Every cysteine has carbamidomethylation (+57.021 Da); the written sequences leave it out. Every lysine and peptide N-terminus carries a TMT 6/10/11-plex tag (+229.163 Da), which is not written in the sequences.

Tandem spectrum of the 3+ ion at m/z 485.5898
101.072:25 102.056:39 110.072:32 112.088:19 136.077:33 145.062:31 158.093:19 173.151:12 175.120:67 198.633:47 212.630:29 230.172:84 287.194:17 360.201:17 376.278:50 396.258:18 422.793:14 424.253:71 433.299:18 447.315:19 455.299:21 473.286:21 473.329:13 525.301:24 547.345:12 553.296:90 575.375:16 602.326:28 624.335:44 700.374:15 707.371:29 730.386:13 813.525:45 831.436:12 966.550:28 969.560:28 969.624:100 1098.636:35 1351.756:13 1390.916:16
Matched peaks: 175.12 is y(1) +R | 360.20 is y(3) +QG | 473.29 is y(4) +I | 602.33 is y(5) +E | 730.39 is y(6) +Q | 831.44 is y(7) +T | 287.19 is b(1) +G | 424.25 is b(2) +H | 212.63 is b(2)^2+ | 553.30 is b(3) +E | 624.34 is b(4) +A | 158.09 is y(1)-NH3 | 707.37 is b(5)-H2O | 396.26 is a(2) | 525.30 is a(3) | 101.07 is immonium Q | 102.06 is immonium E | 110.07 is immonium H | 112.09 is immonium R-NH3 | 230.17 is tag ion
Likeliest peptide: GHEATQEIQGR
ID confidence: 0.99
Competing matches: none in contention
Chemical formula: C57[13C]4H100N19[15N]O21
Calculated mass: 1453.7476 Da
Precursor error: -0.1 ppm
Share of listed intensity explained: 55%
From protein: UDP-N-acetylmuramoyl-L-alanyl-D-glutamate--2,6-diaminopimelate ligase (murE, Q0K6L9)
Protein positions: 489-499
Taxon: Cupriavidus necator
Measured neutral mass: 1453.748 Da
Residues the ladder does not order: Q9-G10

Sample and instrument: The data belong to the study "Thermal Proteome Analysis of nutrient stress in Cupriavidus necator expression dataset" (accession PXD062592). In terms of species, the sample is from Cupriavidus necator H16. Conditions of this sample: strain: H16; material: cells. Proteins were proteolysed with trypsin. Instrument used: Q Exactive. Charge deconvolution was applied to those fragments whose charge was readable.